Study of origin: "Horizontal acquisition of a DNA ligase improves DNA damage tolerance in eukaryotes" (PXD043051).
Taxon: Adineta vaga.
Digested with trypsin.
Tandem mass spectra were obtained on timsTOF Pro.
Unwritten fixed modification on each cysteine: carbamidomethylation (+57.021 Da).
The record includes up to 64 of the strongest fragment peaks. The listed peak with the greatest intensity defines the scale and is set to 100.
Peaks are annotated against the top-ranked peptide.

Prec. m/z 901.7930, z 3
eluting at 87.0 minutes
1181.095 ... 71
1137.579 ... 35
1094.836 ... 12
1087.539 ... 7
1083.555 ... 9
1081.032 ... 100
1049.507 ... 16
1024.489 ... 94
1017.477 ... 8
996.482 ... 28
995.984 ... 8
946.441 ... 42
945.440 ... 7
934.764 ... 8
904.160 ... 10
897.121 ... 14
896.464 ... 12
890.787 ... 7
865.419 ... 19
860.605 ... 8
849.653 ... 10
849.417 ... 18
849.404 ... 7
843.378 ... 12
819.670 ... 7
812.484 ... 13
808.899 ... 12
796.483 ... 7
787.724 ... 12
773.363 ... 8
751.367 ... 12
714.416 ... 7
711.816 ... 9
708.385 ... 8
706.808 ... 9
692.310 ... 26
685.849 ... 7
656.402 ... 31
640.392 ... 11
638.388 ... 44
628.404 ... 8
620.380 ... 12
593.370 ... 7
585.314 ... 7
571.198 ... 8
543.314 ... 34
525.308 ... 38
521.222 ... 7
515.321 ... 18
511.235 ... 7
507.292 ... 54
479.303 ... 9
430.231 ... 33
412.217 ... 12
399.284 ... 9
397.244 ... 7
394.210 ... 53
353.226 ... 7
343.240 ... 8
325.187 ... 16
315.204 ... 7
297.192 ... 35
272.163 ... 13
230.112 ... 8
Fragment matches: y19²⁺ 1081.03; y18²⁺ 1024.49; y21²⁺ 1181.10; b7-H2O 638.39; y16²⁺ 946.44; b6-H2O 525.31; y20²⁺ 1137.58; b6 543.31; b5 430.23; b7 656.40; y6 692.31; a6 515.32; y9 1049.51; b4-H2O 325.19; b9 812.48; internal GTI 272.16; b5-H2O 412.22; b21²⁺ 1083.56; y17²⁺ 995.98; a7 628.40; b3 230.11
Candidate sequences:
  AGTISIIGVYNNTVNHFPIGPMMEK: 90%
Modifications: none
Molecular formula: C121H191N31O35S2
Precursor error: +0.4 ppm
Backbone bonds with an ion: 10 of 24
Observed mass: 2702.357 Da
Order taken from the database: A1-T3, Y10-H16, F17-I19, G20-P21, M22-K25